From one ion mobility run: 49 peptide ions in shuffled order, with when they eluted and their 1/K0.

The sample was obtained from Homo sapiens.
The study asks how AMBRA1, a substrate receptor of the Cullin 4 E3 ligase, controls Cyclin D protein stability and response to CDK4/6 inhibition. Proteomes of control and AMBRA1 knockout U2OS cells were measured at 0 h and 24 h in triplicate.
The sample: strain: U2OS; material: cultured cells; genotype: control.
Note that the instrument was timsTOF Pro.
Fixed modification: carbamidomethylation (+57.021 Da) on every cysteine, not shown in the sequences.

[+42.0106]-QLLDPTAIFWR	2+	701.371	28.2	0.983
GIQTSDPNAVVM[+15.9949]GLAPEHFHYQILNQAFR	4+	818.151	28.1	1.013
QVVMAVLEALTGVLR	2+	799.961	43.3	1.043
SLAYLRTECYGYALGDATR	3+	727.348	25.4	0.920
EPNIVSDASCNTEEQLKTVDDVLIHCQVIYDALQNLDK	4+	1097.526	30.5	1.227
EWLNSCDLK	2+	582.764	16.3	0.905
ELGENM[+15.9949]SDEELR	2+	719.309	9.6	0.988
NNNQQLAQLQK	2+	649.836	8.5	0.949
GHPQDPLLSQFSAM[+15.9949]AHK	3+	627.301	17.4	0.938
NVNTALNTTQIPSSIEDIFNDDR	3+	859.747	31.9	0.980
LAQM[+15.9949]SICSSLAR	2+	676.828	13.3	0.973
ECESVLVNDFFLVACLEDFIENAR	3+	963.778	47.0	1.115
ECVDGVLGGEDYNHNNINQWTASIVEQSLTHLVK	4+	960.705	36.5	1.111
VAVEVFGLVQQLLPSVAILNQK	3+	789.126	43.8	1.046
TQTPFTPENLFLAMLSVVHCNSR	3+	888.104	43.2	1.096
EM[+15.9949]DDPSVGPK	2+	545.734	3.8	0.896
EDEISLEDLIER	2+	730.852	27.1	1.003
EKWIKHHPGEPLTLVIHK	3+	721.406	37.3	0.898
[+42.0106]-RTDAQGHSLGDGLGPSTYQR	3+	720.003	30.0	0.899
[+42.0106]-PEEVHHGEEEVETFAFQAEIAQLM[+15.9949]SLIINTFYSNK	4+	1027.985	47.1	1.143
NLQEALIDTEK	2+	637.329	13.9	0.939
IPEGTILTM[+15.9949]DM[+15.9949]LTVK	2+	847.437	21.9	1.100
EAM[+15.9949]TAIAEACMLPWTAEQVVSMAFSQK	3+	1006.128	41.8	1.081
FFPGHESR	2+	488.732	5.9	0.860
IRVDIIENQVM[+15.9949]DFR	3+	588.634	23.0	0.860
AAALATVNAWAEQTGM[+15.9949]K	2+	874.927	20.7	1.184
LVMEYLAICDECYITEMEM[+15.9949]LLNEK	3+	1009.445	42.0	1.149
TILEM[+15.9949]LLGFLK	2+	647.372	41.7	0.953
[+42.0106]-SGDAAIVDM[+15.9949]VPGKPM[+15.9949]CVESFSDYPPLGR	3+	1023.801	25.8	1.069
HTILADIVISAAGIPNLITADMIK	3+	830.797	43.0	0.979
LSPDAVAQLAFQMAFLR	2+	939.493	41.4	1.149
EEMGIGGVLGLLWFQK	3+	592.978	40.0	0.929
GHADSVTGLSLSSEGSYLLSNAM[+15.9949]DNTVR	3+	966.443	25.3	1.036
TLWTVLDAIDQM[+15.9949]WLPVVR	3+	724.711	43.5	0.967
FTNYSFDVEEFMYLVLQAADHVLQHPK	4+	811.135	47.0	0.998
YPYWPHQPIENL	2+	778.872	24.4	1.043
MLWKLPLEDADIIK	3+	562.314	41.7	0.886
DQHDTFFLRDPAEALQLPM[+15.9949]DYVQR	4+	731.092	29.3	0.900
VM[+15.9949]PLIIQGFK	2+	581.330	22.5	0.898
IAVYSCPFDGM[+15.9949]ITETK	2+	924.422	20.9	1.121
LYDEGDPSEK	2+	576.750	5.4	0.900
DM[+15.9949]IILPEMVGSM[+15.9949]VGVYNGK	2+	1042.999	27.5	1.197
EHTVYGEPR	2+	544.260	3.2	0.859
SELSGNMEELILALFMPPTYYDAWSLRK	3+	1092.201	46.8	1.088
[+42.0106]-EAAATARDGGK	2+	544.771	20.1	0.881
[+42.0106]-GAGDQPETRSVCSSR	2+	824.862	10.1	1.073
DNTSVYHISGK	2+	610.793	7.8	0.909
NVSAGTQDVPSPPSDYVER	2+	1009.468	16.8	1.164
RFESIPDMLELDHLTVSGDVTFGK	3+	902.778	31.2	1.028